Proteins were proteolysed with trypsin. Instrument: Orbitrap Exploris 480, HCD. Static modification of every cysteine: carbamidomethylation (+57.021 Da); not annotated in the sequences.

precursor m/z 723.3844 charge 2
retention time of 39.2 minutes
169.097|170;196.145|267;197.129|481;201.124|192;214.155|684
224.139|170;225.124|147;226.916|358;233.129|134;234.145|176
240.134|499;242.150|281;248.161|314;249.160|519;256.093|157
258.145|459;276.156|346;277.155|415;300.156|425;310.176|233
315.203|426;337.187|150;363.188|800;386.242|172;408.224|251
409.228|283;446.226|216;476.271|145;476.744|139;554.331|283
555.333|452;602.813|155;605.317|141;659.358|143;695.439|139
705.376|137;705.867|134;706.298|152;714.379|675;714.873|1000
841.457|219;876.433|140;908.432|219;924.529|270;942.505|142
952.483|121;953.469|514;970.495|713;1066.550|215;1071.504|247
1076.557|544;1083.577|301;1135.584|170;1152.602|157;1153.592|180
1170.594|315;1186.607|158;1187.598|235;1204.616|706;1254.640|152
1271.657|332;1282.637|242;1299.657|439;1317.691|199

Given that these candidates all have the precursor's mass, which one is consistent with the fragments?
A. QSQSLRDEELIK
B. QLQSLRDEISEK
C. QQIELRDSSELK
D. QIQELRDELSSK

Choice B, QLQSLRDEISEK.

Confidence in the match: firm
Fragment matches: 714.873 precursor-NH3++, 363.188 y3+, 970.495 b8+, 1204.616 y10+, 214.155 a2+, 714.379 precursor-H2O++, 1076.557 y9+, 953.469 b8-NH3+, 258.145 y2-H2O+, 1299.657 b11+, 276.156 y2+, 1271.657 a11+, 1083.577 b9+, 242.150 b2+, 1282.637 b11-NH3+, 1187.598 y10-NH3+, 841.457 b7+, 1066.550 b9-NH3+, 1317.691 y11+, 201.124 int SL, 1153.592 b10-NH3+, 224.139 b2-H2O+, 1186.607 y10-H2O+, 1152.602 b10-H2O+, 602.813 y10++, 225.124 b2-NH3+, 476.271 y4+, 659.358 y11++, 942.505 a8+, 605.317 y5+, 876.433 y7+, 476.744 b8-H2O++, 952.483 b8-H2O+